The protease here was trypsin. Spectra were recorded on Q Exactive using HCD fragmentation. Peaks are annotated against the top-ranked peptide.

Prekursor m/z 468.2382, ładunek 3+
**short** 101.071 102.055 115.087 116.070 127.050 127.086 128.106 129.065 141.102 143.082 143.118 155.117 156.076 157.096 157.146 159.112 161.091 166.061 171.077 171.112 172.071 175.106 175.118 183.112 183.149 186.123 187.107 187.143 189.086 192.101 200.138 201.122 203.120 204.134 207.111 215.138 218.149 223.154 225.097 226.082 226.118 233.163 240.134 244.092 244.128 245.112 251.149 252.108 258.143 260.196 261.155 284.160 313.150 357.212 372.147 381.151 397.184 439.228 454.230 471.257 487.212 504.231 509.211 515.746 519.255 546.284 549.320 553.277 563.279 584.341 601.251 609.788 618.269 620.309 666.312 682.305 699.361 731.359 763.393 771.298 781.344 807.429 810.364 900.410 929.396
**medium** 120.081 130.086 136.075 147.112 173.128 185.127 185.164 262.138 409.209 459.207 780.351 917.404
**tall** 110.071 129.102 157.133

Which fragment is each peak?
147.112 y1 +K, 262.138 y2 +D, 409.209 y3 +F, 666.312 y5 +EQ, 780.351 y6 +N, 917.404 y7 +H, 459.207 y7++, 515.746 y8++ +I, 609.788 y10++ +ST, 185.127 b2 +AL, 129.102 y1-H2O, 130.086 y1-NH3, 244.128 y2-H2O, 245.112 y2-NH3, 519.255 y4-H2O, 157.133 a2, 161.091 int(ST-CO), 171.077 int(ST-H2O), 173.128 int(LS-CO), 183.112 int(LS-H2O), 187.143 int(TI-CO), 189.086 int(ST), 201.122 int(LS), 215.138 int(TI), 223.154 int(IH-CO), 226.082 int(NE-H2O), 244.092 int(NE), 251.149 int(IH), 252.108 int(HN), 372.147 int(NEQ), 381.151 int(HNE), 439.228 int(STIH), 509.211 int(HNEQ), 101.071 imm. Q, 102.055 imm. E, 110.071 imm. H, 120.081 imm. F

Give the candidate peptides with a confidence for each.
ALSTIHNEQFDK, 99%